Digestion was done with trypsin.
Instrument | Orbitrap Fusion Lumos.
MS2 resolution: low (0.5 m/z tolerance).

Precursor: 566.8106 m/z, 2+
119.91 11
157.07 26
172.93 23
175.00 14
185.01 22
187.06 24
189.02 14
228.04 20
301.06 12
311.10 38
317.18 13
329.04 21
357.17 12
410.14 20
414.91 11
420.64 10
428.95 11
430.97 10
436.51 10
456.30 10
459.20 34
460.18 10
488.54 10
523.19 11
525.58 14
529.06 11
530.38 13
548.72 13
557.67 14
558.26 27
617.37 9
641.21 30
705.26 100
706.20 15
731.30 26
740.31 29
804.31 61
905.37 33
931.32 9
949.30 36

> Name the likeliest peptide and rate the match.
GGLTVM(+15.99)VNGIR 99%

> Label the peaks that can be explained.
175.00: y1, 459.20: y4, 558.26: y5, 705.26: y6, 804.31: y7, 905.37: y8, 228.04: b3, 329.04: b4, 157.07: y1-H2O, 311.10: b4-H2O, 410.14: b5-H2O, 301.06: a4, 557.67: precursor-H2O^2, 460.18: y4 13C, 706.20: y6 13C

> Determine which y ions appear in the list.
y1, y4, y5, y6, y7 and y8.

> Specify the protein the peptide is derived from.
30S ribosomal protein S1 (rpsA, Q0KDH6), residues 123 to 133.